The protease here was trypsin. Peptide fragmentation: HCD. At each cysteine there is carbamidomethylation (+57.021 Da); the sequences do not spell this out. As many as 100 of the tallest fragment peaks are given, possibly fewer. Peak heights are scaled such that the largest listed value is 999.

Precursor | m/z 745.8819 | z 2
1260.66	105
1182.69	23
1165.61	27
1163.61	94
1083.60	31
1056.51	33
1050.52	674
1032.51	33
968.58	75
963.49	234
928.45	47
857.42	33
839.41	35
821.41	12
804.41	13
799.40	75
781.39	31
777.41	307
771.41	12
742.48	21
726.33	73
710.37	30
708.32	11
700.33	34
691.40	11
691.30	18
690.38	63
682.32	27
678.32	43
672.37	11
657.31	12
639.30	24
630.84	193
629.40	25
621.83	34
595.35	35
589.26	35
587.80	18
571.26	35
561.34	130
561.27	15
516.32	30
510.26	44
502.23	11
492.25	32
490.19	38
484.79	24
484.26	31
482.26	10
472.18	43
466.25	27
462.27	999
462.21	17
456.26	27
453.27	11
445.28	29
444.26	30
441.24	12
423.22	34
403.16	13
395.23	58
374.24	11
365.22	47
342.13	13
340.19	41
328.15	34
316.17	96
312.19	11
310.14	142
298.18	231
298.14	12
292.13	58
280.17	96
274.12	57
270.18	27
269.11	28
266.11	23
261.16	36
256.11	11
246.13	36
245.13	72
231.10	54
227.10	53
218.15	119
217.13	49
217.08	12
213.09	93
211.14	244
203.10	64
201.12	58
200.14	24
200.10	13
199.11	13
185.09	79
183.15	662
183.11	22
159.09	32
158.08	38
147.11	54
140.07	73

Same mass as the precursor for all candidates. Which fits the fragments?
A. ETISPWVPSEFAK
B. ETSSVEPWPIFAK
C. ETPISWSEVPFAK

C. Tally of matched b and y ions: 8 for A, 6 for B and 15 for C.

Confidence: 99%
Fragment ions: 147.11 is y1, 218.15 is y2, 365.22 is y3, 462.27 is y4, 561.34 is y5, 690.38 is y6, 777.41 is y7, 963.49 is y8, 1050.52 is y9, 1163.61 is y10, 1260.66 is y11, 630.84 is y11^2+, 231.10 is b2, 328.15 is b3, 441.24 is b4, 200.14 is y2-18, 201.12 is y2-17, 444.26 is y4-18, 672.37 is y6-18, 1032.51 is y9-18, 621.83 is y11-18^2+, 213.09 is b2-18, 310.14 is b3-18, 423.22 is b4-18, 510.26 is b5-18, 203.10 is a2, 183.15 is internal PI-28, 199.11 is internal TP, 211.14 is internal PI, 217.08 is internal SE, 217.13 is internal PF-28, 245.13 is internal PF, 246.13 is internal SW-28, 256.11 is internal SW-18, 274.12 is internal SW, 280.17 is internal PIS-18, 298.18 is internal PIS, 312.19 is internal TPI, 316.17 is internal PFA, 403.16 is internal WSE, 484.26 is internal PISW, 490.19 is internal SWSE, 502.23 is internal WSEV, 700.33 is internal PISWSE, 159.09 is Imm-W